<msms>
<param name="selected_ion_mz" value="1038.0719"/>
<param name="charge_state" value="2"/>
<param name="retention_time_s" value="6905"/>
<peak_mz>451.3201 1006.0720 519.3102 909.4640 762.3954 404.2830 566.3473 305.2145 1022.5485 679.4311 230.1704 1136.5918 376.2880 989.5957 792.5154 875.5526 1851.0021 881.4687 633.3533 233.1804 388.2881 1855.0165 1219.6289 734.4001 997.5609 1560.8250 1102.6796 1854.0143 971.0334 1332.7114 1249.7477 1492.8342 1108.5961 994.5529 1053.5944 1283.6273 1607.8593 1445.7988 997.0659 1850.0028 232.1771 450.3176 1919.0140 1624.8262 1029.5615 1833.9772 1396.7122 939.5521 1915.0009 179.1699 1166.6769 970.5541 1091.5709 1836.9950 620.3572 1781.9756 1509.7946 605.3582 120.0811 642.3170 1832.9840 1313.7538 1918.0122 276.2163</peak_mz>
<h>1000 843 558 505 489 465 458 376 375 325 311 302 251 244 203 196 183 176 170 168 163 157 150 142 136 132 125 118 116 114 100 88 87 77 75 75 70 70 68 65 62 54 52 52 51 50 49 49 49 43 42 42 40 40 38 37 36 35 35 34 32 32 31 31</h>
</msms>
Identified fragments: 120.0811 = imm(F); 305.2145 = intact tag; 376.2880 = a(1); 404.2830 = b(1); 451.3201 = y(1); 519.3102 = b(2); 566.3473 = y(2); 605.3582 = a(3); 633.3533 = b(3); 679.4311 = y(3); 734.4001 = a(4); 762.3954 = b(4); 792.5154 = y(4); 875.5526 = y(5)-CH4SO; 881.4687 = a(5); 909.4640 = b(5); 939.5521 = y(5); 989.5957 = y(6)-CH4SO; 994.5529 = a(6); 1006.0720 = parent-CH4SO^2; 1022.5485 = b(6); 1029.5615 = parent-NH3^2; 1053.5944 = y(6); 1102.6796 = y(7)-CH4SO; 1108.5961 = a(7); 1136.5918 = b(7); 1166.6769 = y(7); 1219.6289 = b(8)-CH4SO; 1249.7477 = y(8)-CH4SO; 1283.6273 = b(8); 1313.7538 = y(8); 1332.7114 = b(9)-CH4SO; 1396.7122 = b(9); 1445.7988 = b(10)-CH4SO; 1492.8342 = y(10)-CH4SO; 1509.7946 = b(10); 1560.8250 = b(11)-CH4SO; 1607.8593 = y(11)-CH4SO; 1624.8262 = b(11)
Top candidate: [TMTpro]-VDNEFLNM[Oxidation]LLDK[TMTpro]
Reliability: very strong
Other contenders: none
PTMs: a TMTpro tag on the N-terminus, oxidation on M8 and a TMTpro tag on K12
Formula: C80[13C]14H153N17[15N]4O28S
Precursor mass error: +1.3 ppm
Cleavages seen: 11 of 11
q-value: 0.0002
Organism: Homo sapiens
Residues whose order the peaks leave open: none

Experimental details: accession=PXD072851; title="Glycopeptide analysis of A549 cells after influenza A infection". Sample details: organism: Homo sapiens; influenza A virus; strain: A549; material: cells; fraction: F13. Proteins were proteolysed with trypsin. How were the ions fragmented? By HCD.